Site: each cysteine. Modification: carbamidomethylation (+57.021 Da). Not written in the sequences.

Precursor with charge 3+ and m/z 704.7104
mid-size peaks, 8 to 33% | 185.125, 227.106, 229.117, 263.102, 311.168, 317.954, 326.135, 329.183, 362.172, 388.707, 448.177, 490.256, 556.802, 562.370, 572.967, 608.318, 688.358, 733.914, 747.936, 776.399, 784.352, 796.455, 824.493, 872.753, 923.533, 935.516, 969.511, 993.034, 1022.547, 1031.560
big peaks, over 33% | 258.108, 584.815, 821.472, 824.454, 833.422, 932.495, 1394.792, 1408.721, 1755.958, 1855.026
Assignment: AGEVDFVLLHVVGAPQAYAR
Probability correct: 99%
Modifications: none | Chemical formula: C97H150N26O27 | Calculated mass: 2111.1164 Da | Share of listed intensity explained: 55% | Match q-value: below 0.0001 | Precursor neutral mass: 2111.109 Da | Residues the ladder does not order: A1-E3, D5-V7, A14-P15, Q16-A19
Assignments: 229.12 (int. EV) | 258.11 (b3) | 263.10 (int. DF) | 362.17 (int. VDF) | 388.71 (y7(2+)) | 584.82 (y11(2+)) | 608.32 (y5) | 776.40 (y7) | 833.42 (y8) | 932.50 (y9) | 969.51 (b19(2+)) | 1031.56 (y10) | 1394.79 (y13) | 1755.96 (y16) | 1855.03 (y17)

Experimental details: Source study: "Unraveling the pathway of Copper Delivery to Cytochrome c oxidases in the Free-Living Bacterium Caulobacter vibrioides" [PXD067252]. The sample originates from Caulobacter vibrioides NA1000. Sample details: strain: NA1000; material: whole cells. Enzyme used for proteolysis: trypsin. MS used: timsTOF Pro.